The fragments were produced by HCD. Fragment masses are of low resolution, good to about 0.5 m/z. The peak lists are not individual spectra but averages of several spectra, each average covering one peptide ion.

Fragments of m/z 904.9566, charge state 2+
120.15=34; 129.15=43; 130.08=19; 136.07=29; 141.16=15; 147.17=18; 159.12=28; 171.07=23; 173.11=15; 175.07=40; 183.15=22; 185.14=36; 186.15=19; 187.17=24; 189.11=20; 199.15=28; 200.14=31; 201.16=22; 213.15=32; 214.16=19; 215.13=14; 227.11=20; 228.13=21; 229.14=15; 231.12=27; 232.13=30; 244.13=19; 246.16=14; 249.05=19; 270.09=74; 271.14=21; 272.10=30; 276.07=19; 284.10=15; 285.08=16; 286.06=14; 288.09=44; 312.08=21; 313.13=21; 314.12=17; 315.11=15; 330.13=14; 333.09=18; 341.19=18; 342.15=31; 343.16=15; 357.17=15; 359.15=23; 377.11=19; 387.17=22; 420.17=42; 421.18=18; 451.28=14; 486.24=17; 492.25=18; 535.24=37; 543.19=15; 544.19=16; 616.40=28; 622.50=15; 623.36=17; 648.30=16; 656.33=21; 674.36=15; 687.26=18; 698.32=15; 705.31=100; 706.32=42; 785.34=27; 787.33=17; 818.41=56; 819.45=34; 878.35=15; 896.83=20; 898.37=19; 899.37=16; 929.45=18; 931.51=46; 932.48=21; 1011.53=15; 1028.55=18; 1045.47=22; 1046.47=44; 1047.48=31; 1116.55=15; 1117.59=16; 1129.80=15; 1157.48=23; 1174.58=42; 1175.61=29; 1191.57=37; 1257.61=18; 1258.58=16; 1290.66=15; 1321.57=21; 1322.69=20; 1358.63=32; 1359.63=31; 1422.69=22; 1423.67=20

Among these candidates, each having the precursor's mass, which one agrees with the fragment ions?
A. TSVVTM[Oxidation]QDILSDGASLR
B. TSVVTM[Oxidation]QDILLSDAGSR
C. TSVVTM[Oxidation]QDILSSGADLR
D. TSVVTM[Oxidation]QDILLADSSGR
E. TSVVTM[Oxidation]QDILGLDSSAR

E fits best.

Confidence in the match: 99%
Peak labels:
ion	m/z
b_2-H2O	171.07
y_1	175.07
b_2	189.11
y_2-H2O	228.13
y_2	246.16
b_3-H2O	270.09
b_3	288.09
y_3	333.09
a_4	359.15
b_4	387.17
y_4	420.17
y_5	535.24
y_6	648.30
y_7-H2O	687.26
y_7	705.31
y_7 iso1	706.32
y_8	818.41
y_8 iso1	819.45
b_8	878.35
y_9	931.51
y_9 iso1	932.48
y_10	1046.47
y_10 iso1	1047.48
y_11	1174.58
y_11 iso1	1175.61
b_12-NH3	1257.61
b_12-NH3 iso1	1258.58
y_12	1321.57
y_12 iso1	1322.69
y_13	1422.69
y_13 iso1	1423.67